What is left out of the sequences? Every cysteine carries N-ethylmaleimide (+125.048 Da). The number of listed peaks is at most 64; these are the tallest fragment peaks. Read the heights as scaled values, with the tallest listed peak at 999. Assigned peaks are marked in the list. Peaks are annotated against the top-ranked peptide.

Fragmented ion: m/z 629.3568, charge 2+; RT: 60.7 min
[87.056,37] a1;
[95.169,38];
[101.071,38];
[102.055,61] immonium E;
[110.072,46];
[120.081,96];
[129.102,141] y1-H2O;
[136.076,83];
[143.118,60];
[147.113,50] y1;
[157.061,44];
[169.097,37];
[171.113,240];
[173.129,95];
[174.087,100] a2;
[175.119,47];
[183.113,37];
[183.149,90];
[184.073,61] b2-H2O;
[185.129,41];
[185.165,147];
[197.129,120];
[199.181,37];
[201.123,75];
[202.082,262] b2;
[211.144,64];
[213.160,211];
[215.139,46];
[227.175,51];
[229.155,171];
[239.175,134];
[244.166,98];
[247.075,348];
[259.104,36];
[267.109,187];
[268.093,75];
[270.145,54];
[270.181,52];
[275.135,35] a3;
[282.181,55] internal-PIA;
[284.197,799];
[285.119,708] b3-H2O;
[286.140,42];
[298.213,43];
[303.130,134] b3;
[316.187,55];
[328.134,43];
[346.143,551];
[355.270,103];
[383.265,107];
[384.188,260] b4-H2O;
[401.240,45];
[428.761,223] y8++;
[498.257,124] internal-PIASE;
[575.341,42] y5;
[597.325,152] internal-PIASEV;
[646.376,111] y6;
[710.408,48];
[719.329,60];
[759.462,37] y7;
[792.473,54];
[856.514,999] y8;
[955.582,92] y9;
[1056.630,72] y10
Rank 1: NSTVPIASEVLK (prob. 99%)
Elemental formula: C55H96N14O19
Explained intensity: 44%
Bonds covered: 7 of 11
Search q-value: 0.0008
Precursor neutral mass: 1256.699 Da
Termini: one end was not made by the enzyme

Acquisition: Sample organism: Caenorhabditis elegans. Conditions of this sample: material: whole worms; genotype: wild type; time: day 5 of adulthood; extract: diGly (K-ε-GG) peptide enrichment; treatment: vector RNAi (control). The peptides come from proteins digested with trypsin. Instrument: Q Exactive HF (fragmentation by HCD).